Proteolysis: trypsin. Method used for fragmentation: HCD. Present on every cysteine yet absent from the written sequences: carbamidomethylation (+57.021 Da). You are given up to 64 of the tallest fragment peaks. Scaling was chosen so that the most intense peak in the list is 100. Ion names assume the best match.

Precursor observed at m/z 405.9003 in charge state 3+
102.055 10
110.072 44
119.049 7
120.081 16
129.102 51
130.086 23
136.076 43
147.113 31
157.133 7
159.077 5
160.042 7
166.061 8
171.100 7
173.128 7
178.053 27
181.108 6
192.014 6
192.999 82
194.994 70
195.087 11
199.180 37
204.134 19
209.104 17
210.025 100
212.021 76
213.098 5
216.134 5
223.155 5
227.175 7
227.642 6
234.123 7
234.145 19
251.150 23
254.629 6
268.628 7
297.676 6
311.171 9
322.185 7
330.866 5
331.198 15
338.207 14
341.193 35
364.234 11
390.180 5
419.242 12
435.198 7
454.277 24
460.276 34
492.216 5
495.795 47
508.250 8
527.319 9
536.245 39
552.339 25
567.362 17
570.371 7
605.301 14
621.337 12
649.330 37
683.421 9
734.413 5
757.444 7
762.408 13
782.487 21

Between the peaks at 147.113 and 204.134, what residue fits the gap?
The spacing of 57.021 matches glycine (G), whose residue mass is 57.021.

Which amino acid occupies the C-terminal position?
Lysine (K).

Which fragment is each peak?
147.113: y1 | 204.134: y2 | 341.193: y3 | 171.100: y3²⁺ | 454.277: y4 | 227.642: y4²⁺ | 567.362: y5 | 435.198: b3 | 536.245: b4 | 268.628: b4²⁺ | 649.330: b5 | 762.408: b6 | 129.102: y1-H2O | 130.086: y1-NH3 | 508.250: a4 | 621.337: a5 | 364.234: internal ILH | 110.072: H immonium | 136.076: Y immonium

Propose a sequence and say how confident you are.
{"YRDTLILHGK": "high"}